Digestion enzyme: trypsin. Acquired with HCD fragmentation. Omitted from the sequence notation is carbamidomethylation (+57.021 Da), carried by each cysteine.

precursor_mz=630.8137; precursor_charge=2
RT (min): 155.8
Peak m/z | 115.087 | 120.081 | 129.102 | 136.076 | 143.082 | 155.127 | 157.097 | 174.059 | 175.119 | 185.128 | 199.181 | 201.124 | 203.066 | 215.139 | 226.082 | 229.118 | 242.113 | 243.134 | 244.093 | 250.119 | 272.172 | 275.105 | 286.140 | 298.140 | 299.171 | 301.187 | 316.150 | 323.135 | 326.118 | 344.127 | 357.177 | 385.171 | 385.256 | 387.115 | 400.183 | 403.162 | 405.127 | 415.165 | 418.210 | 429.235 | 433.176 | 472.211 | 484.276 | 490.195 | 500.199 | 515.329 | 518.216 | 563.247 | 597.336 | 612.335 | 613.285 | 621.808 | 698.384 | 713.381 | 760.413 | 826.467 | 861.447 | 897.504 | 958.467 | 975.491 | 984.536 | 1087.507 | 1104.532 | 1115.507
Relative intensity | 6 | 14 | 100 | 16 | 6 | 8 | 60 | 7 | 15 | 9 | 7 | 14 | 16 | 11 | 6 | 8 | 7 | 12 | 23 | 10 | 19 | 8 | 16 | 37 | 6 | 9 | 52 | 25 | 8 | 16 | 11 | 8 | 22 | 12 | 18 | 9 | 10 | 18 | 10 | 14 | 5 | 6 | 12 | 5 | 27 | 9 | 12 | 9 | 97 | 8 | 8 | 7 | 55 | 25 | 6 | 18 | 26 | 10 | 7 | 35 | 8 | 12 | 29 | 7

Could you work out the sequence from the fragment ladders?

The precursor has m/z 630.8137 and charge 2+, which gives a neutral mass of 1259.613 Da.

y series | from C-terminus | start H2O + H+ (19.018):
y1 175.119: +156.101 = R
y2 272.172: +97.053 = P
y3 385.256: +113.084 = L/I
y5 597.336: +212.080 = perhaps D + P (order unknown)
y6 698.384: +101.048 = T
y7 861.447: +163.063 = Y
y8 975.491: +114.044 = N
y9 1104.532: +129.041 = E
Last y ion to MH+: 156.09 = perhaps R, or G + V (order unknown)

Beginning at a proton (1.007), read the b ions from the N-terminus:
b ion 157.097: +156.090 = perhaps R, or G + V (order unknown)
b ion 286.140: +129.043 = E
b ion 400.183: +114.043 = N
b ion 563.247: +163.064 = Y

These singly charged ions give only part of the sequence: {156.090}ENYT{212.080}LPR. Leu and Ile weigh the same, so both are written L.

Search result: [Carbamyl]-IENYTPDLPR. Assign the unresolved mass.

156.090 Da is [Carbamyl]-I, whose residues add up to 156.090.
212.080 Da is PD, whose residues add up to 212.080.
The whole peptide comes to 1259.615 Da, against 1259.613 measured.

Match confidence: 0.99
Ions assigned: {"175.119": "y1", "272.172": "y2", "385.256": "y3", "597.336": "y5", "299.171": "y5^2", "698.384": "y6", "861.447": "y7", "975.491": "y8", "1104.532": "y9", "157.097": "b1", "286.140": "b2", "400.183": "b3", "563.247": "b4", "958.467": "y8-NH3", "1087.507": "y9-NH3", "129.102": "a1", "621.808": "precursor-H2O^2", "201.124": "int DL-CO", "226.082": "int EN-H2O", "229.118": "int DL", "244.093": "int EN", "136.076": "immonium Y"}